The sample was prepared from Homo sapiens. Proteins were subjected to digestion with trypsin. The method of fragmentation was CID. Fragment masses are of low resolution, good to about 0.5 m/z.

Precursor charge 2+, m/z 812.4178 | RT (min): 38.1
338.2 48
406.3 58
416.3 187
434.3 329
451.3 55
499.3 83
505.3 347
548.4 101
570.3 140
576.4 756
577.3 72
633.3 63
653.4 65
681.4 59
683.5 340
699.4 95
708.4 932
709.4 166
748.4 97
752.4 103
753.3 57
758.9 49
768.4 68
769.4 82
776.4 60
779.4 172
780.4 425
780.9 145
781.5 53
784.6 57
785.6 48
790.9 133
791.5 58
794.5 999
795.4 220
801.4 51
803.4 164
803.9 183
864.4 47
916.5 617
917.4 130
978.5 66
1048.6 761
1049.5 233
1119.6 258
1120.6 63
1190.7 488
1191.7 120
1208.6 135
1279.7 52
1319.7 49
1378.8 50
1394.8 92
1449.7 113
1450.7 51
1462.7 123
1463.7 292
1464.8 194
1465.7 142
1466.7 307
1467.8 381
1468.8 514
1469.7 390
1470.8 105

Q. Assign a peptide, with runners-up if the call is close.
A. [+304.2071]-EAAPQDYEAVAR (0.99)

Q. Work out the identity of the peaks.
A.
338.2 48 ?
406.3 58 a1
416.3 187 y4
434.3 329 b1
451.3 55 ?
499.3 83 ?
505.3 347 b2
548.4 101 a3
570.3 140 ?
576.4 756 b3
577.3 72 b3 13C
633.3 63 ?
653.4 65 ?
681.4 59 ?
683.5 340 ?
699.4 95 ?
708.4 932 y6
709.4 166 y6 13C
748.4 97 ?
752.4 103 ?
753.3 57 ?
758.9 49 ?
768.4 68 ?
769.4 82 ?
776.4 60 ?
779.4 172 ?
780.4 425 ?
780.9 145 ?
781.5 53 ?
784.6 57 b5-NH3
785.6 48 ?
790.9 133 ?
791.5 58 ?
794.5 999 ?
795.4 220 ?
801.4 51 b5
803.4 164 p-H2O 2+
803.9 183 ?
864.4 47 ?
916.5 617 b6
917.4 130 b6 13C
978.5 66 ?
1048.6 761 y9
1049.5 233 y9 13C
1119.6 258 y10
1120.6 63 y10 13C
1190.7 488 y11
1191.7 120 y11 13C
1208.6 135 b8
1279.7 52 b9
1319.7 49 ?
1378.8 50 b10
1394.8 92 ?
1449.7 113 b11
1450.7 51 b11 13C
1462.7 123 ?
1463.7 292 ?
1464.8 194 ?
1465.7 142 ?
1466.7 307 ?
1467.8 381 ?
1468.8 514 ?
1469.7 390 ?
1470.8 105 ?

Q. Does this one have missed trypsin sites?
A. No.

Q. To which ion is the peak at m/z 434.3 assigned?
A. mz=434.3; ion=b1; description=the first residue (E), charge 1+

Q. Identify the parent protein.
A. Separin (ESPL1, Q14674), residues 134 to 145.